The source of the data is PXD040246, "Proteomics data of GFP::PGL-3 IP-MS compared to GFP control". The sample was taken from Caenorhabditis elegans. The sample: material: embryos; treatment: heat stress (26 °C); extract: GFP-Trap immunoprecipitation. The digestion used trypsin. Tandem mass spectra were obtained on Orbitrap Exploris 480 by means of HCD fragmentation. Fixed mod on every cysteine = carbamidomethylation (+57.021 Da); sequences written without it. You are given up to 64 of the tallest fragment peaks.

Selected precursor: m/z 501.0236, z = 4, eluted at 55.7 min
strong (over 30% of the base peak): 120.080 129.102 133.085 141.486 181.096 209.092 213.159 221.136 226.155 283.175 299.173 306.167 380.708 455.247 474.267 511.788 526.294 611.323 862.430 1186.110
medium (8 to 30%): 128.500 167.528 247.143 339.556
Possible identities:
* EPPKGLEEVLNAIHLEGR | fairly confident, 90%
Formula: C88H145N25O28 | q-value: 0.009 | Neutral mass: 2000.065 Da | Order not shown by the fragments: E1-V9, N11-I13, E16-R18
Peak annotations: 455.247 y8++ | 611.323 y5 | 511.788 y9++ | 306.167 y5++ | 226.155 int PK | 474.267 y4 | 299.173 int LNA | 209.092 b2-H2O | 181.096 y3++ | 862.430 b8-H2O | 283.175 int PKG | 213.159 int VL